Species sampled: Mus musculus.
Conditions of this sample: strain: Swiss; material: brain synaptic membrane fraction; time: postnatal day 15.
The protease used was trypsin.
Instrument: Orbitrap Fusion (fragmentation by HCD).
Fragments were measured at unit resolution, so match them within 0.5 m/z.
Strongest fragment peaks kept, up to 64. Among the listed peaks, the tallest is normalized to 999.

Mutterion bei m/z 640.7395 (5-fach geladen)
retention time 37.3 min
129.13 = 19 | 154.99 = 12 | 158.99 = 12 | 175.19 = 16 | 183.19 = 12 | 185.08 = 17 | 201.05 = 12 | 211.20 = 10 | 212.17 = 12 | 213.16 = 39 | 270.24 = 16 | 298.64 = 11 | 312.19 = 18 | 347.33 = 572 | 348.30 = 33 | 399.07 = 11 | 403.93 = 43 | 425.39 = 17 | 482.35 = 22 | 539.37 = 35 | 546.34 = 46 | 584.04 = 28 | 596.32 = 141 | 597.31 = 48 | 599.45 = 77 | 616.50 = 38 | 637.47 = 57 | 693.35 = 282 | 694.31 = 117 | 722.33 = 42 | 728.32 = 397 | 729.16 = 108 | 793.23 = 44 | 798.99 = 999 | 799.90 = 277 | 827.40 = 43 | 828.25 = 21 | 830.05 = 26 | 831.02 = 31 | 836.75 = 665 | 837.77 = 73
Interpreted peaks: 213.16: y3(2+); 482.35: y4; 539.37: y5; 596.32: y6; 693.35: y7; 347.33: y7(2+); 403.93: y8(2+); 728.32: b19(3+); 798.99: b21(3+); 836.75: b22(3+); 597.31: y6 iso1; 694.31: y7 iso1
Assignment: ELRPQGLPRPKPERDAEPDPDLPGGGLHR
Certainty: good
Mods: none
Formula: C138H223N45O43
Monoisotopic mass: 3198.6646 Da
Mass error: -1.1 ppm
Explained intensity: 75%
Protein match: Zinc finger protein 593 (Zfp593, Q3U0F2)
Species: Mus musculus
Precursor neutral mass: 3198.661 Da
Stretches of unproven order: E1-D19, P20-D21, L27-R29